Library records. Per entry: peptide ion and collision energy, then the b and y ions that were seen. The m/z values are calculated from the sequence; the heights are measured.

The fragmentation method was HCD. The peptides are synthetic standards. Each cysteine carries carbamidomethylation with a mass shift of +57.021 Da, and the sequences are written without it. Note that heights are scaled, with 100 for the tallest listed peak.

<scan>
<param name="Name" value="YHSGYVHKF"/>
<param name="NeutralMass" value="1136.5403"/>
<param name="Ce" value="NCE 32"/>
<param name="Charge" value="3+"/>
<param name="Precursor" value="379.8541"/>
<peak_mz>166.086 216.124 265.658 294.181 301.130 347.190 375.700 388.162 419.216 431.240 445.183 487.746 530.309 608.246 693.372 707.315 750.393 837.425</peak_mz>
<intensity>14 16 8 74 100 8 10 11 11 88 58 7 21 21 7 4 10 6</intensity>
<ann>"y1" "y3^2" "y4^2" "y2" "b2" "y5^2" "y6^2" "b3" "y7^2" "y3" "b4" "y8^2" "y4" "b5" "y5" "b6" "y6" "y7"</ann>
</scan>

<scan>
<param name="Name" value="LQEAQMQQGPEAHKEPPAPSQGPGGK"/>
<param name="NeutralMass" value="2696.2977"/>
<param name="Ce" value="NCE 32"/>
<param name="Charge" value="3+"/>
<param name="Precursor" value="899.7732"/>
<peak_mz>204.134 242.150 358.208 371.193 415.230 442.230 496.762 543.289 570.288 625.330 630.321 693.860 701.329 727.373 729.378 798.410 829.387 842.426 853.402 870.937 895.463 934.966 957.446 992.516 998.995 1064.516 1121.559 1128.545 1164.063 1228.585 1249.654 1386.712 1448.659 1457.750</peak_mz>
<intensity>3 58 13 25 23 9 25 3 7 4 4 6 6 42 7 7 3 8 7 32 13 6 3 100 10 25 14 9 25 30 7 4 3 3</intensity>
<ann>"y2" "b2" "y4" "b3" "y5" "b4" "y11^2" "y6" "b5" "y13^2" "y7" "y14^2" "b6" "y8" "y15^2" "y9" "b7" "y17^2" "b15^2" "y18^2" "y10" "y19^2" "b8" "y11" "y20^2" "y21^2" "y12" "y22^2" "y23^2" "y24^2" "y13" "y14" "b13" "y15"</ann>
</scan>

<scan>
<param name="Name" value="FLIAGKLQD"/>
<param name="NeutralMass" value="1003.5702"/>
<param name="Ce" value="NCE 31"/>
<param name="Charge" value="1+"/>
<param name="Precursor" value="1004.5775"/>
<peak_mz>261.160 262.103 374.244 445.281 502.302 503.282 560.304 630.397 631.341 743.481 744.425 871.540</peak_mz>
<intensity>86 12 65 32 23 31 51 36 37 100 12 31</intensity>
<ann>"b2" "y2" "b3" "b4" "b5" "y4" "y5" "b6" "y6" "b7" "y7" "b8"</ann>
</scan>

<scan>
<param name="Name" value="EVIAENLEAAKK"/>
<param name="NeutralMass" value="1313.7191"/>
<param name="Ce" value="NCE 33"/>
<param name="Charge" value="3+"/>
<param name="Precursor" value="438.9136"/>
<peak_mz>147.113 229.118 275.208 330.208 342.202 346.245 387.229 413.239 417.282 451.751 487.269 543.811 546.325 656.325 659.409 773.452 902.494 973.531</peak_mz>
<intensity>57 30 43 4 7 36 21 3 85 21 83 18 100 3 49 87 45 46</intensity>
<ann>"y1" "b2" "y2" "y6^2" "b3" "y3" "y7^2" "b4" "y4" "y8^2" "y9^2" "y10^2" "y5" "b6" "y6" "y7" "y8" "y9"</ann>
</scan>

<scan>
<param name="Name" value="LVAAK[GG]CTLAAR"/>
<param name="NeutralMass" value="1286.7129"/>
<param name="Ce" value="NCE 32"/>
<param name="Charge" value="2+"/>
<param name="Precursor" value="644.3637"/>
<peak_mz>175.119 213.160 246.156 284.197 317.193 430.277 467.250 502.769 531.325 538.287 587.822 691.356 933.493 1004.531 1075.568</peak_mz>
<intensity>21 38 5 19 15 10 22 20 19 43 9 78 42 45 100</intensity>
<ann>"y1" "b2" "y2" "b3" "y3" "y4" "y7^2" "y8^2" "y5" "y9^2" "y10^2" "y6" "y7" "y8" "y9"</ann>
</scan>

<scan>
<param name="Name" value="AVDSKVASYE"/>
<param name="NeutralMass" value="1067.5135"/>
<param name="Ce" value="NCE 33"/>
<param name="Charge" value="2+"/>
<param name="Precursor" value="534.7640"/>
<peak_mz>148.060 171.113 286.140 311.124 373.172 398.156 501.267 568.261 600.335 671.372 696.356 758.404 783.388 898.415 997.484</peak_mz>
<intensity>67 80 21 39 11 7 41 8 15 9 17 15 34 100 4</intensity>
<ann>"y1" "b2" "b3" "y2" "b4" "y3" "b5" "y5" "b6" "b7" "y6" "b8" "y7" "y8" "y9"</ann>
</scan>

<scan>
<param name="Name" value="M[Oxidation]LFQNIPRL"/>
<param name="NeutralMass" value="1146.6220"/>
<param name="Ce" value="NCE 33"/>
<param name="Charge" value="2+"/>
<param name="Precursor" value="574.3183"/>
<peak_mz>261.127 288.203 385.256 408.195 498.340 612.383 650.297 740.441 763.381 887.510 1000.594</peak_mz>
<intensity>28 4 62 27 14 45 2 64 3 100 14</intensity>
<ann>"b2" "y2" "y3" "b3" "y4" "y5" "b5" "y6" "b6" "y7" "y8"</ann>
</scan>

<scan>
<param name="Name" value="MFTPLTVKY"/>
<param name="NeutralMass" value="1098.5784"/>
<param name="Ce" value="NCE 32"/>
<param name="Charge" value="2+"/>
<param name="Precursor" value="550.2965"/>
<peak_mz>182.081 279.116 310.176 312.192 360.718 380.164 409.245 510.292 623.376 720.429 821.477 968.545</peak_mz>
<intensity>19 85 58 43 41 38 17 31 20 100 62 20</intensity>
<ann>"y1" "b2" "y2" "y5^2" "y6^2" "b3" "y3" "y4" "y5" "y6" "y7" "y8"</ann>
</scan>

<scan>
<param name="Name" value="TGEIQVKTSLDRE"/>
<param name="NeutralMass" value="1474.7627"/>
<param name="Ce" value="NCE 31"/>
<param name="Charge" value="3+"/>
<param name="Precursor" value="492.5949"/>
<peak_mz>159.076 288.119 304.162 401.203 419.188 424.727 429.240 474.261 532.273 538.291 586.812 594.833 619.305 628.330 659.354 687.865 720.352 756.425 848.447 857.473 947.516 1075.574</peak_mz>
<intensity>29 18 10 3 7 8 6 7 8 18 1 48 19 3 37 100 36 1 23 1 14 5</intensity>
<ann>"b2" "b3" "y2" "b4" "y3" "y7^2" "b8^2" "y8^2" "y4" "y9^2" "b11^2" "y10^2" "y5" "b6" "y11^2" "y12^2" "y6" "b7" "y7" "b8" "y8" "y9"</ann>
</scan>